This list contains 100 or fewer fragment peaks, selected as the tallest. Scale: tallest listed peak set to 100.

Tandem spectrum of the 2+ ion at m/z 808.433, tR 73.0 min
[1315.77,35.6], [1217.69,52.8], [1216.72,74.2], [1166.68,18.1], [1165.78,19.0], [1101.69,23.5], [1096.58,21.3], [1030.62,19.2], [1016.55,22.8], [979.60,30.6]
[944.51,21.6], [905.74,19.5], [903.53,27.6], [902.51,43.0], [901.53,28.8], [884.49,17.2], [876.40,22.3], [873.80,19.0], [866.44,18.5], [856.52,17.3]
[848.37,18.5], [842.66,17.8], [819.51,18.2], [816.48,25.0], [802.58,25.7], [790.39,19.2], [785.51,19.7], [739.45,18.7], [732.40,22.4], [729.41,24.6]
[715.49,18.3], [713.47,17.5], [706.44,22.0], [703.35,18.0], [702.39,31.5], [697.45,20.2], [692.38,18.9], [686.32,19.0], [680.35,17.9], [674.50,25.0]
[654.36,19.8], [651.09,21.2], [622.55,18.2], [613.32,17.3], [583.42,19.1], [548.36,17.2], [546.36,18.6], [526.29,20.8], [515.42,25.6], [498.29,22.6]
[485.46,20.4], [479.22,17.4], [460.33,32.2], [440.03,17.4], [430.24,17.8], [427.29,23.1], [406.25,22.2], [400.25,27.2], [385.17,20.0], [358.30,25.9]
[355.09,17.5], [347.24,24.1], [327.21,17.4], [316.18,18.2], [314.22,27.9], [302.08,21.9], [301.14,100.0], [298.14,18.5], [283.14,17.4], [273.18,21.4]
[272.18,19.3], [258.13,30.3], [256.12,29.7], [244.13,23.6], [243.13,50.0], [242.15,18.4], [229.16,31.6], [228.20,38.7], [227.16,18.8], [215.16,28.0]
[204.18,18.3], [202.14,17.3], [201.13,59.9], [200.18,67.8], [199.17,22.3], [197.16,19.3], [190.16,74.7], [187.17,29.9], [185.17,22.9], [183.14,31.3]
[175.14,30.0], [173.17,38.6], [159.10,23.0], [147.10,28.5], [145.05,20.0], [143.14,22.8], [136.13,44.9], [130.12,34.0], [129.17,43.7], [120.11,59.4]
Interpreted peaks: 147.10 [y1]; 347.24 [y3]; 460.33 [y4]; 674.50 [y6]; 802.58 [y7]; 901.53 [y8]; 1030.62 [y9]; 1101.69 [y10]; 1216.72 [y11]; 1315.77 [y12]; 173.17 [b1]; 301.14 [b2]; 400.25 [b3]; 129.17 [y1-H2O]; 785.51 [y7-NH3]; 283.14 [b2-H2O]; 498.29 [b4-NH3]; 145.05 [a1]; 273.18 [a2]; 1217.69 [y11 iso1]
Candidate peptides:
1. (+57.02)-DQVDAEVQTLLSLK: 85%
PTMs: carbamidomethylation on the N-terminus | Chemical formula: C69H118N18O26 | Monoisotopic mass: 1614.8465 Da | Bond coverage: 11 of 13 | Protein: Bifunctional glutamate/proline--tRNA ligase (A0A913YA95) | Protein's organism: Exaiptasia diaphana | Measured neutral mass: 1614.851 Da | Stretches of unproven order: T9-L10, S12-L13

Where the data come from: Species: Exaiptasia diaphana. Sample details: material: host tissue fraction (symbionts removed). Protease used: trypsin. Acquisition details: instrument Orbitrap Fusion Lumos, fragmentation HCD. Expect fragment mass errors of up to 0.5 m/z.